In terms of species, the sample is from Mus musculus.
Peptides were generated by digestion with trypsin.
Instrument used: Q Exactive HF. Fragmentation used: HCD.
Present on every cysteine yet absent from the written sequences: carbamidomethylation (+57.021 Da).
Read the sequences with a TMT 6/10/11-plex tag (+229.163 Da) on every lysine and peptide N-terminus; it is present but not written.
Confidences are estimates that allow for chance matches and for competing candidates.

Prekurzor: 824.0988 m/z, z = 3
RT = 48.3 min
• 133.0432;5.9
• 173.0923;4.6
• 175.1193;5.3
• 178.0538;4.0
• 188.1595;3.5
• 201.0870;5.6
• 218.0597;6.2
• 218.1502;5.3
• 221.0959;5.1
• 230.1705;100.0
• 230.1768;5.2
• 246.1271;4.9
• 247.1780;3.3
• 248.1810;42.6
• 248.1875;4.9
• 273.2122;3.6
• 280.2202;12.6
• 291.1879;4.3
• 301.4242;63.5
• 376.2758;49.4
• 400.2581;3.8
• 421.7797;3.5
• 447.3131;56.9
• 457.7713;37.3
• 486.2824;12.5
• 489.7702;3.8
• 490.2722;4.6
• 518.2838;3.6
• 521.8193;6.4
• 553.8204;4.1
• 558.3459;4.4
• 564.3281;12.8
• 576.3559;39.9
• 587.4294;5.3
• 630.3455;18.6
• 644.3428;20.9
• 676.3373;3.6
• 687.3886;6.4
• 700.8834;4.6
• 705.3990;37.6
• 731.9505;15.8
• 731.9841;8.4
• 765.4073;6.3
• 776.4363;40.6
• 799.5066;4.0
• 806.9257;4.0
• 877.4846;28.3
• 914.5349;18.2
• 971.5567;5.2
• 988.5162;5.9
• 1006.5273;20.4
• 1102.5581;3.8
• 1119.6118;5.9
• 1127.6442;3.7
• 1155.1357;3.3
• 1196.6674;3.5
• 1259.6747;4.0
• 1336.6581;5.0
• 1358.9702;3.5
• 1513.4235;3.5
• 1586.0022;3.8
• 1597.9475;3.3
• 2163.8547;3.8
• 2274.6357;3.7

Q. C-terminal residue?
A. Lysine [K].

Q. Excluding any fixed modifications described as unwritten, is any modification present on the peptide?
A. Yes, modified as follows: oxidation on M2.

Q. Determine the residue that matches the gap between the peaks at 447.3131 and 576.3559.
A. The difference is 129.0428, which corresponds to glutamate (E), residue mass 129.0426.

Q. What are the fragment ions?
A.
y1 376.28
y2 447.31
y3 576.36
y4 705.40
y5 776.44
y6 877.48
y7 1006.53
y8 1119.61
y10 1336.66
b1 587.43
b4^2 489.77
b5^2 518.28
b8^2 676.34
y3-18 558.35
y4-18 687.39
y7-18 988.52
b3-64 799.51
b4-64 914.53
b5-64 971.56
b7-64 1127.64
Imm-C(cam) 133.04
whole tag 230.17
b4^2 13C 490.27

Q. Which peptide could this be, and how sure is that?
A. {"KM[Oxidation]EDGVGCLETAEEAK": "99%"}